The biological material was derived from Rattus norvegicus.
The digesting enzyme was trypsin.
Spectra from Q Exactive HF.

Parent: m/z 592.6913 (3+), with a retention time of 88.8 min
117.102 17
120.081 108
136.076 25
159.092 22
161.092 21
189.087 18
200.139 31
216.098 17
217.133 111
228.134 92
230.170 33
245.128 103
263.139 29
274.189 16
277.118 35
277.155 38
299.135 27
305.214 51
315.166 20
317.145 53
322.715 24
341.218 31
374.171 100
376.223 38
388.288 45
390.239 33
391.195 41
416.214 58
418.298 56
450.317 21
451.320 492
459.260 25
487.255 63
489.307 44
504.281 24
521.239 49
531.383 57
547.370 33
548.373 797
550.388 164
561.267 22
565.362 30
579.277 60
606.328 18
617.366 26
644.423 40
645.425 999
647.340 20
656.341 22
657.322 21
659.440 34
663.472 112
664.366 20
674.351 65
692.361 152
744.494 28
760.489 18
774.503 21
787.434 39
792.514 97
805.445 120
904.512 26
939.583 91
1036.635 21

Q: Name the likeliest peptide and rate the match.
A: TSQVYLIVQVPPK[TMTpro] [99%]

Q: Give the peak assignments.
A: 645.425 -> y3; 548.373 -> y2; 451.320 -> y1; 692.361 -> b6; 805.445 -> b7; 228.134 -> QV internal; 674.351 -> b6-H2O; 579.277 -> b5; 416.214 -> b4; 317.145 -> b3; 305.214 -> tag ion; 489.307 -> VYLI internal; 391.195 -> QVY internal; 787.434 -> b7-H2O; 277.155 -> YL internal; 376.223 -> VYL internal; 390.239 -> YLI internal; 200.139 -> QV-CO internal; 341.218 -> IVQ internal; 263.139 -> VY internal; 744.494 -> y4; 299.135 -> b3-H2O; 904.512 -> b8; 136.076 -> Imm-Y; 504.281 -> QVYL internal; 561.267 -> b5-H2O; 161.092 -> a2; 315.166 -> SQV internal; 664.366 -> a6; 189.087 -> b2; 216.098 -> SQ internal

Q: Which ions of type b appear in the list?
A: b2, b3, b4, b5, b6, b7 and b8.